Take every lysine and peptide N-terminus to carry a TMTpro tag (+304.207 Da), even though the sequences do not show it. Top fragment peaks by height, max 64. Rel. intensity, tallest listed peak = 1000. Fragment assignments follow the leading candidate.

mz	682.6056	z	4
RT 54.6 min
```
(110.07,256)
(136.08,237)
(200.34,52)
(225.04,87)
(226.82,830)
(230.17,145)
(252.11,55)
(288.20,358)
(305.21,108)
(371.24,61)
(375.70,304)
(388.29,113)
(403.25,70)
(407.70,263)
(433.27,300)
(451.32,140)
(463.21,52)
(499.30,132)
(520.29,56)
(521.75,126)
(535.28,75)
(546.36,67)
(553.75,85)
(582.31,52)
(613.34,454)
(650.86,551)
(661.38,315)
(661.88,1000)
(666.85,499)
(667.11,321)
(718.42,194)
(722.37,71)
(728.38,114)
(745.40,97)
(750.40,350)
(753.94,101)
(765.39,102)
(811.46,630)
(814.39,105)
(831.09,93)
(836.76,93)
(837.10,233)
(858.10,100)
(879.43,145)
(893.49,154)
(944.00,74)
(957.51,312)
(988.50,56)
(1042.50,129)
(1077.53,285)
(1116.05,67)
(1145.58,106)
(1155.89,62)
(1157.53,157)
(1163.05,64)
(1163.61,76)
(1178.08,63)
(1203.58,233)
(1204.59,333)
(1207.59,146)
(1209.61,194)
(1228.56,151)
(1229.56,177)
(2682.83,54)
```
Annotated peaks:
110.07  imm. H
136.08  imm. Y
305.21  tag ion
371.24  y3-CH4SO+
375.70  y6-CH4SO++
407.70  y6++
433.27  b1+
463.21  y7-H2O++
499.30  y4-CH4SO+
521.75  y8-CH4SO++
546.36  b2+
553.75  y8++
613.34  y5-CH4SO+
661.38  b3+
661.88  b6++
718.42  b7++
722.37  b13+++
750.40  y6-CH4SO+
753.94  b8++
811.46  b9++
814.39  y6+
879.43  y7-CH4SO+
957.51  b11++
1042.50  y8-CH4SO+
1157.53  y9-CH4SO+
1228.56  y10-CH4SO+
1229.56  y10-CH4SO+ M+1
Top candidate: QLDNKDIADYEHNQLM[Oxidation]R
Estimated probability: 99%
Molecular formula: C104[13C]14H189N29[15N]4O38S; Theoretical neutral mass: 2726.3943 Da; Precursor error: -0.4 ppm; Explained intensity: 50%; Bond coverage: 9 of 16; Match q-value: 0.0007; Observed mass: 2726.393 Da; Residues the ladder does not order: N4-D6, Y10-E11, H12-N13, Q14-R17

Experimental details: The protease here was trypsin. Data were collected on Orbitrap Fusion Lumos.